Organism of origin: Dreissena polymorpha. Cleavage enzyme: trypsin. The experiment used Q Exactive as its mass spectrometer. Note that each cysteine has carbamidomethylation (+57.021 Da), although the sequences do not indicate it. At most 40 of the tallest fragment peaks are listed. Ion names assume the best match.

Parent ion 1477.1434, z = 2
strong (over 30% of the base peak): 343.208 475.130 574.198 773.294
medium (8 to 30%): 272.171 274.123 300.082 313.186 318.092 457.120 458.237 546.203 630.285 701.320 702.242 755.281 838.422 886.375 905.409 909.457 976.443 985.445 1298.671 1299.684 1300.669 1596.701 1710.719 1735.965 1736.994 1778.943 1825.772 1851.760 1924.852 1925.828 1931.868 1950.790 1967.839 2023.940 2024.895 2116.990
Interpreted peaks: 272.17 (y2 +PR), 343.21 (y3 +A), 458.24 (y4 +D), 630.29 (y6 +GD), 701.32 (y7 +A), 905.41 (y9 +GF), 976.44 (y10 +A), 1596.70 (y16), 1710.72 (y17 +N), 1825.77 (y18 +D)
Best match: (ac)-CDEDVAALVIDNGSGMCKAGFAGDDAPR 0.90
Elemental formula: C120H189N35O46S3; Monoisotopic mass: 2952.2688 Da; Precursor mass error: +1.2 ppm; Matched intensity: 26%; Bonds covered: 10 of 27; Protein's organism: Dreissena polymorpha; Observed mass: 2952.272 Da; Stretches of unproven order: C1-I10, G13-K18, G20-F21, G23-D24, P27-R28